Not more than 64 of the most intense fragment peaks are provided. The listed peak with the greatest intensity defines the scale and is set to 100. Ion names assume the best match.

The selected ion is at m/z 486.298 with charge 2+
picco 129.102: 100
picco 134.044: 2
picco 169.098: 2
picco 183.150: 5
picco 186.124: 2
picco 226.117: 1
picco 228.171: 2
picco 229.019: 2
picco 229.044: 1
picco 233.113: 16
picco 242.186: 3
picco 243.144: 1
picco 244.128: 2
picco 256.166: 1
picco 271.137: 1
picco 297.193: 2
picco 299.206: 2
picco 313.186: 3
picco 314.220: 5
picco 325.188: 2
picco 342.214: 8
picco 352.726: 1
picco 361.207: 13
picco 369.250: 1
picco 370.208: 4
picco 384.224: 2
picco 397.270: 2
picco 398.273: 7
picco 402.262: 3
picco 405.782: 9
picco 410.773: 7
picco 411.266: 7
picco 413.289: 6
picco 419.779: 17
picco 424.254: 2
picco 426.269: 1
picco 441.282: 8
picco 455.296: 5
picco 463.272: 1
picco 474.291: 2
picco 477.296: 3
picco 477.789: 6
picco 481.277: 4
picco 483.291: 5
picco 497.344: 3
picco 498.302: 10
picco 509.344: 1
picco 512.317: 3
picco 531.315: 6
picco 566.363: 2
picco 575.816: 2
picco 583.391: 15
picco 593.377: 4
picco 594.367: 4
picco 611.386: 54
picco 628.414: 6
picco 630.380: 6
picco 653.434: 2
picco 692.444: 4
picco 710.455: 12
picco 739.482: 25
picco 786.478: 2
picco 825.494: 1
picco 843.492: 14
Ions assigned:
134.044: y1
233.113: y2
361.207: y3
474.291: y4
531.315: y5
630.380: y6
786.478: y8
843.492: y9
186.124: b2
243.144: b3
342.214: b4
441.282: b5
498.302: b6
611.386: b7
739.482: b8
419.779: b9 2+
169.098: b2-NH3
226.117: b3-NH3
325.188: b4-NH3
424.254: b5-NH3
481.277: b6-NH3
593.377: b7-H2O
594.367: b7-NH3
297.193: b7-H2O 2+
410.773: b9-H2O 2+
411.266: b9-NH3 2+
314.220: a4
413.289: a5
583.391: a7
477.296: precursor-H2O 2+
477.789: precursor-NH3 2+
228.171: internal KV
242.186: internal IK
256.166: internal GVV
299.206: internal GIK
313.186: internal GGVV
369.250: internal VVGI
398.273: internal VGIK
Best hit: KGGVVGIKVD
Posterior probability: 99%
Formula: C43H78N12O13 | Calculated monoisotopic mass: 970.5811 Da | Explained intensity: 60% | Cleavages seen: 9 of 9 | Protein: Fructose-bisphosphate aldolase A (ALDOA, P04075) | Location: 101-110

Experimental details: The sample was taken from Homo sapiens. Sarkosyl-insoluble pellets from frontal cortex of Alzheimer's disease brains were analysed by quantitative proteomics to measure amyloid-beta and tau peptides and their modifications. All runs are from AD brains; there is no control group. Experimental condition: material: frontal cortex; clinical group: Alzheimer's disease. Digested with Lys-N. Measured on Orbitrap Eclipse (HCD).